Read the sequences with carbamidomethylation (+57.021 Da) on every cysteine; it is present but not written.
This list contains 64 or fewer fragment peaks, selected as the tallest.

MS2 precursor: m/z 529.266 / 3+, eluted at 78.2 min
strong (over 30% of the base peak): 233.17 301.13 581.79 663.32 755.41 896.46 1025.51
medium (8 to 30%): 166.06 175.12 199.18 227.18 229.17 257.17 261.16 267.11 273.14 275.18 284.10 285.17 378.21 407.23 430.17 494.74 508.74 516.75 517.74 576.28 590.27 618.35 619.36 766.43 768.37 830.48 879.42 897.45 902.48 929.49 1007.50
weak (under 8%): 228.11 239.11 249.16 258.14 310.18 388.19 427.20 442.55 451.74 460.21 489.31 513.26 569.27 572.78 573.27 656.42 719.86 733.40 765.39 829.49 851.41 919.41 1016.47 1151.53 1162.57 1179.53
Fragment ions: 233.17 -> a2 | 239.11 -> internal HE-CO | 261.16 -> b2 | 267.11 -> internal HE | 273.14 -> internal YH-CO | 301.13 -> internal YH | 310.18 -> y2 | 388.19 -> y9+++ | 407.23 -> y3 | 430.17 -> internal YHE | 442.55 -> y10+++ | 513.26 -> y8++ | 516.75 -> b8++ | 572.78 -> y9-H2O++ | 573.27 -> y9-NH3++ | 581.79 -> y9++ | 663.32 -> y10++ | 719.86 -> y11++ | 896.46 -> y7 | 1007.50 -> y8-H2O | 1025.51 -> y8 | 1162.57 -> y9
First choice: FIYHEGERFPYK (confident)
Calculated monoisotopic mass: 1584.7725 Da | Bond coverage: 8 of 11 | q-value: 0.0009 | Source protein: Arylphorin (733005, Q1HPP4) | Measured neutral mass: 1584.776 Da

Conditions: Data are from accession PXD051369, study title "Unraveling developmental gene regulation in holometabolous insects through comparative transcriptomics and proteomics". Sampled organism(s): Bombyx mori. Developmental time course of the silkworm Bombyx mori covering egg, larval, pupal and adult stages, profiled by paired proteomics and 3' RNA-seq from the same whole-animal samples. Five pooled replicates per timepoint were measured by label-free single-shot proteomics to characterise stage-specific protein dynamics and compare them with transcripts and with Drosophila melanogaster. Experimental condition: material: whole animal; time: pupa, day 3 post-pupation; stage: pupa. Protein digestion was performed with trypsin. Instrument used: Orbitrap Exploris 480. Fragmentation used: HCD.